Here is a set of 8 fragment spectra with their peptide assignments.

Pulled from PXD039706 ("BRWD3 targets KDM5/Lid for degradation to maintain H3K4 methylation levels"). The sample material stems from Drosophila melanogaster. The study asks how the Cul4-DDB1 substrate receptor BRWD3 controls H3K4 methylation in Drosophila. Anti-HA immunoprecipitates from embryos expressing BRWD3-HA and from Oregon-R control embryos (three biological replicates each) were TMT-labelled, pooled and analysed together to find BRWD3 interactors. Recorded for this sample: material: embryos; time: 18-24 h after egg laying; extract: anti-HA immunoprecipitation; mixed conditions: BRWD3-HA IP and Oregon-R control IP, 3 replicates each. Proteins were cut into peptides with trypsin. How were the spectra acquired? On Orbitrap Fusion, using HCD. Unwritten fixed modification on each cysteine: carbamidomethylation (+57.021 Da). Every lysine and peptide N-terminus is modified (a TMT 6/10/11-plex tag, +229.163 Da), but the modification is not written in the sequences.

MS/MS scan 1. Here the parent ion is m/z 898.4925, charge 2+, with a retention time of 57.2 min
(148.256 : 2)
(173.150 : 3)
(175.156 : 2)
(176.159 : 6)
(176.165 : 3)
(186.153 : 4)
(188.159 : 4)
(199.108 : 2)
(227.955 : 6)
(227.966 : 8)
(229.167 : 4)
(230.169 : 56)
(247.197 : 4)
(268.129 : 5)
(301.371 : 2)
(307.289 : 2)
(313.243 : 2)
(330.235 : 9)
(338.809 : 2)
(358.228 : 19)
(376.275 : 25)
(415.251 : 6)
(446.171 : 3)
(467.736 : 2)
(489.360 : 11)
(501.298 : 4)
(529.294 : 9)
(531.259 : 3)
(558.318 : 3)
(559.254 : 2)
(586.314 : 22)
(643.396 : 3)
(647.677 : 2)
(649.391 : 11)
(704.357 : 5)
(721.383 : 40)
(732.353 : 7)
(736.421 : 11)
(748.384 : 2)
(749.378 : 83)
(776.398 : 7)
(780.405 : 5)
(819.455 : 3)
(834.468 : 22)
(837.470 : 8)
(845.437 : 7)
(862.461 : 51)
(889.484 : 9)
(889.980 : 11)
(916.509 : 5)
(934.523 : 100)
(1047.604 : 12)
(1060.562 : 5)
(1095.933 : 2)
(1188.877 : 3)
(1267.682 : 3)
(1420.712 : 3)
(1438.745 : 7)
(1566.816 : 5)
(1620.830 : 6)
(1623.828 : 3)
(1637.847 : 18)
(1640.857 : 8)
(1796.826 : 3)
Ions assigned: 199.11 = PT internal | 230.17 = tag ion | 330.24 = a1 | 358.23 = b1 | 376.28 = y1 | 415.25 = b2 | 446.17 = PTSC internal | 489.36 = y2 | 501.30 = a3 | 529.29 = b3 | 558.32 = a4 | 559.25 = PTSCL internal | 586.31 = b4 | 649.39 = y3 | 721.38 = a5 | 732.35 = b5-NH3 | 736.42 = y4 | 749.38 = b5 | 819.46 = y5-H2O | 834.47 = a6 | 837.47 = y5 | 845.44 = b6-NH3 | 862.46 = b6 | 889.48 = precursor-H2O^2 | 889.98 = precursor-NH3^2 | 916.51 = y6-H2O | 934.52 = y6 | 1047.60 = y7 | 1060.56 = b8 | 1267.68 = y9 | 1420.71 = b11 | 1438.75 = y11
First choice: QGNGYIPTSCLK
Assignment confidence: secure
Could also be: n/a
Mass error: +0.0 ppm
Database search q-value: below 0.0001
Protein match: Troponin C, isoform 2 (TpnC47D, P47948)
Location: 102-113
Order taken from the database: none

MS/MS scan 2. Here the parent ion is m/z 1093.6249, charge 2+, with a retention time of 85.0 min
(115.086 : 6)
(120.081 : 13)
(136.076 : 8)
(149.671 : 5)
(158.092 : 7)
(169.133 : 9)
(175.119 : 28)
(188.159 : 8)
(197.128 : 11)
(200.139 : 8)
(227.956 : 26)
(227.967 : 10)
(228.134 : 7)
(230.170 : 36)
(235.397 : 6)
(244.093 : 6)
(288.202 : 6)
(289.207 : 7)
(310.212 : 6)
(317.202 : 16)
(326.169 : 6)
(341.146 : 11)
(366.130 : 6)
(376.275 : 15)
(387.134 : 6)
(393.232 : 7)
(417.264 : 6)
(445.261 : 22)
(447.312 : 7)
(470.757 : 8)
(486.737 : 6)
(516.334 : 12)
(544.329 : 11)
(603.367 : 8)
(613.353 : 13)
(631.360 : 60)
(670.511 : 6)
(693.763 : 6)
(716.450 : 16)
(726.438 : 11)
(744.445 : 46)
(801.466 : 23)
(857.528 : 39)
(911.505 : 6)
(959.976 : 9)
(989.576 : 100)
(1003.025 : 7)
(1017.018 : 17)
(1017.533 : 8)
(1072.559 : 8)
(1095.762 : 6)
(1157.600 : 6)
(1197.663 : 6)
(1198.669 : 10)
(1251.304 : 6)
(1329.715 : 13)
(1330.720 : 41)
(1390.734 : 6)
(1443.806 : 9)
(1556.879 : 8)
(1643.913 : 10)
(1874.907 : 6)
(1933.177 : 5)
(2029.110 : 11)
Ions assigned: 120.08 = F immonium | 158.09 = y1-NH3 | 169.13 = PV-CO internal | 175.12 = y1 | 197.13 = PV internal | 200.14 = QV-CO internal | 228.13 = QV internal | 230.17 = tag ion | 244.09 = QD internal | 288.20 = y2 | 289.21 = a1 | 310.21 = PVL internal | 317.20 = b1 | 341.15 = PQD internal | 417.26 = a2 | 445.26 = b2 | 516.33 = a3 | 544.33 = b3 | 603.37 = a4 | 613.35 = b4-H2O | 631.36 = b4 | 716.45 = a5 | 726.44 = b5-H2O | 744.45 = b5 | 857.53 = b6 | 989.58 = y9 | 1197.66 = b9 | 1329.72 = y12
First choice: SQVSIIPQDPVLFSGTLR
Assignment confidence: secure
Could also be: n/a
Mass error: +2.0 ppm
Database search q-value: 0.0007
Protein match: LD17001p (rdog, Q961D3)
Location: 1172-1189
Order taken from the database: P7-D9, P10-T16

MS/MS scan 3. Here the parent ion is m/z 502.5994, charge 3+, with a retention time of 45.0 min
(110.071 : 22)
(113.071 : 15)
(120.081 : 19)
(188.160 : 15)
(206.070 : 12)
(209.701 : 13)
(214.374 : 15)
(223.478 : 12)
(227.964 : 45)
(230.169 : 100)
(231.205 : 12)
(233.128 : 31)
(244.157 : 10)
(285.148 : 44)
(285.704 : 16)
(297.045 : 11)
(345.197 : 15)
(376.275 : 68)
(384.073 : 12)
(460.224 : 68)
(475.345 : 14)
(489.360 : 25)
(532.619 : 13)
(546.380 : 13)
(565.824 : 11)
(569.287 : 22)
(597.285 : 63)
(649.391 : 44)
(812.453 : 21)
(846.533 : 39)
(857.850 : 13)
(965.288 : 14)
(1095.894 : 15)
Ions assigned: 110.07 = H immonium | 230.17 = tag ion | 345.20 = b1 | 376.28 = y1 | 460.22 = b2 | 489.36 = y2 | 569.29 = a3 | 597.29 = b3 | 649.39 = y3 | 812.45 = y4
First choice: DDHPYCIK
Assignment confidence: secure
Could also be: n/a
Mass error: +0.9 ppm
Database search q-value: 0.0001
Protein match: Limpet, isoform J (Lmpt, M9MRX0)
Location: 731-738
Order taken from the database: none

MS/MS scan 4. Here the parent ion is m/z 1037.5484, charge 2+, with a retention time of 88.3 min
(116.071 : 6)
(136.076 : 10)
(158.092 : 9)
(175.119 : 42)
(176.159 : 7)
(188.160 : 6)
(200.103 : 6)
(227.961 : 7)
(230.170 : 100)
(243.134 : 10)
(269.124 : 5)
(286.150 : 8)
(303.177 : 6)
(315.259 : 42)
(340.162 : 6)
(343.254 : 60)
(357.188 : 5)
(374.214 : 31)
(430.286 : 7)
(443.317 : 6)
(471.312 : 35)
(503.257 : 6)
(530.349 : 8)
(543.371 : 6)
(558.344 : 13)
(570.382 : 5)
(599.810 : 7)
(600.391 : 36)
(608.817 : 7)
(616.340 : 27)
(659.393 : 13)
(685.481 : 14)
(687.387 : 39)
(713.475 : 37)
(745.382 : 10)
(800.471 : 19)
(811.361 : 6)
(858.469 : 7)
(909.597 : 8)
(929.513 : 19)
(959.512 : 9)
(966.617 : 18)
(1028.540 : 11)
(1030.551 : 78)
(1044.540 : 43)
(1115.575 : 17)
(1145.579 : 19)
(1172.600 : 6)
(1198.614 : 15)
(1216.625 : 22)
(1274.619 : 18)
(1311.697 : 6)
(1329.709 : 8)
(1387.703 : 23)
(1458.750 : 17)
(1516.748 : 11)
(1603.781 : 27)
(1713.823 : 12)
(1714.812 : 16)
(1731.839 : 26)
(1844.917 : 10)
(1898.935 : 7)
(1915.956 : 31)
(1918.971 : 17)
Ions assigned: 158.09 = y1-NH3 | 175.12 = y1 | 200.10 = AQ internal | 230.17 = tag ion | 243.13 = EL internal | 286.15 = y2-NH3 | 303.18 = y2 | 315.26 = a1 | 343.25 = b1 | 357.19 = y3-NH3 | 374.21 = y3 | 443.32 = a2 | 471.31 = b2 | 503.26 = y4 | 530.35 = a3 | 558.34 = b3 | 616.34 = y5 | 659.39 = a4 | 687.39 = b4 | 745.38 = y6 | 800.47 = b5 | 858.47 = y7 | 929.51 = b6 | 959.51 = y8 | 1028.54 = precursor-H2O^2 | 1030.55 = y9 | 1044.54 = b7 | 1115.58 = b8 | 1145.58 = y10 | 1198.61 = b9-H2O | 1216.63 = b9 | 1274.62 = y11 | 1311.70 = b10-H2O | 1329.71 = b10 | 1387.70 = y12 | 1458.75 = b11 | 1516.75 = y13 | 1603.78 = y14 | 1713.82 = y15-H2O | 1714.81 = y15-NH3 | 1731.84 = y15
First choice: IQSELEDATIELEAQR
Assignment confidence: secure
Could also be: n/a
Mass error: +1.4 ppm
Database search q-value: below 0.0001
Protein match: Myosin heavy chain, non-muscle (zip, Q99323)
Location: 1509-1524
Order taken from the database: none

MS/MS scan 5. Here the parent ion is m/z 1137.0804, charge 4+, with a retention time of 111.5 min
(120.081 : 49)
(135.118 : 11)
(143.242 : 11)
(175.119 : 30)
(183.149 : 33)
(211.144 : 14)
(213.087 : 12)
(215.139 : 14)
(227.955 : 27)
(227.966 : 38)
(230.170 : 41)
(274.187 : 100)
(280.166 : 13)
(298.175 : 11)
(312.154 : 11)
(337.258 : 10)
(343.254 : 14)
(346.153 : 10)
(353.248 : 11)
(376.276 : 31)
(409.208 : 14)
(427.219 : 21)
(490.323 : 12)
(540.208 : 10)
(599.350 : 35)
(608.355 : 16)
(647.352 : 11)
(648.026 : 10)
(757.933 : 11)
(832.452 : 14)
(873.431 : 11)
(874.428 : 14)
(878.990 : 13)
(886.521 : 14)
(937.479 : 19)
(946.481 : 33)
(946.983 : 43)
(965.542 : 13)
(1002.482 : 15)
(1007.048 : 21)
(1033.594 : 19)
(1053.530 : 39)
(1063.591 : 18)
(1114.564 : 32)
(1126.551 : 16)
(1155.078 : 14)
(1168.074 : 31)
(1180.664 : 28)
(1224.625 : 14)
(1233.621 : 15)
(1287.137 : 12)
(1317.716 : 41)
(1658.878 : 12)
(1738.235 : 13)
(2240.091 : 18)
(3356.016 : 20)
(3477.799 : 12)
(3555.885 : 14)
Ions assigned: 120.08 = F immonium | 175.12 = y1 | 230.17 = tag ion | 274.19 = y2 | 280.17 = PLS-H2O internal | 298.18 = PLS internal | 427.22 = PLSE internal | 490.32 = b2 | 599.35 = y5 | 873.43 = y7 | 886.52 = b6 | 937.48 = b14-H2O^2 | 946.48 = b14^2 | 946.98 = b14^2 isotope | 1033.59 = b7 | 1114.56 = y9 | 1168.07 = b18-NH3^2 | 1180.66 = b8 | 1317.72 = b9
First choice: FLGPEIFFHPEFSNPDFTIPLSEIVDNVIQNCPIDVR
Assignment confidence: probable
Could also be: n/a
Mass error: -0.1 ppm
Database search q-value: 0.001
Protein match: Actin-related protein 3 (Arp3, P32392)
Location: 276-312
Order taken from the database: F1-L2, G3-I6, P10-N14, P15-V28, I29-Q30, N31-C32, P33-D35

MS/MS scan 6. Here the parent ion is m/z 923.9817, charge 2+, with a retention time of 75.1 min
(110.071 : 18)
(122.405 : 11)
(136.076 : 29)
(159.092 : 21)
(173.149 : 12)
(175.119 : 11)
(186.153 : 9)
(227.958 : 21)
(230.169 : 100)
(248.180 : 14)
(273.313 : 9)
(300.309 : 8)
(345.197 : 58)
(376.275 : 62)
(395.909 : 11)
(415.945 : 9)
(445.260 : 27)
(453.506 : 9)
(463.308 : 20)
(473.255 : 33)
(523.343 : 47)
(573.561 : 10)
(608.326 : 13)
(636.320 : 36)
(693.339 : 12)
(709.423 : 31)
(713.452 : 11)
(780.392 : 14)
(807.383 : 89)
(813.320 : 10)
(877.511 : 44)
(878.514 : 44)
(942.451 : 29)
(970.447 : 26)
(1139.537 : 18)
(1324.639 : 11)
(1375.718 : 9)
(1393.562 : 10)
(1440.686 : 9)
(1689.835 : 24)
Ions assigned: 136.08 = Y immonium | 159.09 = W immonium | 230.17 = tag ion | 345.20 = b1 | 376.28 = y1 | 445.26 = a2 | 473.26 = b2 | 523.34 = y2 | 608.33 = a3 | 636.32 = b3 | 693.34 = b4 | 709.42 = y3 | 807.38 = b5 | 877.51 = y5 | 878.51 = y5 isotope | 942.45 = a6 | 970.45 = b6
First choice: DQYGNYPAWFK
Assignment confidence: secure
Could also be: n/a
Mass error: +1.8 ppm
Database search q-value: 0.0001
Protein match: GEO12024p1 (Dmel\CG15019, Q9VZC8)
Location: 106-116
Order taken from the database: P7-A8

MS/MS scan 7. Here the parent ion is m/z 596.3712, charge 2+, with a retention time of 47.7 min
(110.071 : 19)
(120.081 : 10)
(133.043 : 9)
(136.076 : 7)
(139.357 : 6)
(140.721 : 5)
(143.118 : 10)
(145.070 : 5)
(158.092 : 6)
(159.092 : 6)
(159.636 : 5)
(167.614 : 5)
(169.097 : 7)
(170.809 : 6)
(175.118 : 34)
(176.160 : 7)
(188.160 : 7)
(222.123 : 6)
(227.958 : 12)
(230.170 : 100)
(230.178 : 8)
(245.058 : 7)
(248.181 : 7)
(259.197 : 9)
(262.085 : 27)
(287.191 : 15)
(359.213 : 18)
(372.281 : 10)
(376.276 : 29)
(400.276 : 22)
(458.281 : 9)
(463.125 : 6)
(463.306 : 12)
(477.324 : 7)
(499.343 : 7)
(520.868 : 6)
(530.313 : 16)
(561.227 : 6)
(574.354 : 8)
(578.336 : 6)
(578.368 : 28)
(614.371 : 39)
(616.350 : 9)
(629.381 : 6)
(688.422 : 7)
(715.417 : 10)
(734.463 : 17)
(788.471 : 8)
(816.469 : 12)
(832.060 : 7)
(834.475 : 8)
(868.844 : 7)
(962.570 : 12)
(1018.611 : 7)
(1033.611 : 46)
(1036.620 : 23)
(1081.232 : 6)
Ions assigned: 230.17 = tag ion | 259.20 = a1 | 287.19 = b1 | 372.28 = a2 | 376.28 = y1 | 400.28 = b2 | 477.32 = y2 | 499.34 = b3 | 578.37 = y3 | 614.37 = b4 | 715.42 = b5 | 788.47 = a6 | 816.47 = b6
First choice: GLVDTTK
Assignment confidence: secure
Could also be: n/a
Mass error: +0.2 ppm
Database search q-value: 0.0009
Protein match: Short stop, isoform H (shot, A1Z9J3)
Location: 4677-4683
Order taken from the database: none

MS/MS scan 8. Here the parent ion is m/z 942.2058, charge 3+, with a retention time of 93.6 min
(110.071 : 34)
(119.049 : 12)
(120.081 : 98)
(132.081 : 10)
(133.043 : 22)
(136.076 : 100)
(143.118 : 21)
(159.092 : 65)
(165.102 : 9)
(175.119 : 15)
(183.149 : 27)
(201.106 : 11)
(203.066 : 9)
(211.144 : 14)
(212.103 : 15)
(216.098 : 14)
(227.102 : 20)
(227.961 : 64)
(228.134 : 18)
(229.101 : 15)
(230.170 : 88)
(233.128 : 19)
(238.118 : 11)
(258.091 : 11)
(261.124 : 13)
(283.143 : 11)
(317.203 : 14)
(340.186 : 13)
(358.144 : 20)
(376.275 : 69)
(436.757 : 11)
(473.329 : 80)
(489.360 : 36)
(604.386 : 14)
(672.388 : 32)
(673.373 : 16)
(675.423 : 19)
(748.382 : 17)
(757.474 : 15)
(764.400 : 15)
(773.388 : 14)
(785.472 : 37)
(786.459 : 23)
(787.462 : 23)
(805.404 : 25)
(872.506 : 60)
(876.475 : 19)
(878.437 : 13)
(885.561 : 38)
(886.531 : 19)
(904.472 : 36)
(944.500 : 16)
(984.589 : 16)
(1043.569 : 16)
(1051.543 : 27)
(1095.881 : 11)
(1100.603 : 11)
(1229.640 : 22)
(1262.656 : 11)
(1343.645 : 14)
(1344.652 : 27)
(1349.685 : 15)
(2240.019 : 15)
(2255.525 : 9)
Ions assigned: 228.13 = LGG internal | 230.17 = tag ion | 317.20 = b1 | 340.19 = ELP internal | 358.14 = PME internal | 376.28 = y1 | 489.36 = y2 | 604.39 = y3 | 672.39 = b5 | 675.42 = y4 | 757.47 = a6 | 785.47 = b6 | 872.51 = b7 | 885.56 = y6 | 1100.60 = b9 | 1229.64 = b10
First choice: SLGGQLSPMEINQLELPIADLK
Assignment confidence: secure
Could also be: n/a
Mass error: +4.7 ppm
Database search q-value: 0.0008
Protein match: Short stop, isoform H (shot, A1Z9J3)
Location: 5260-5281
Order taken from the database: L2-Q5, P8-M9, I11-L16, P17-I18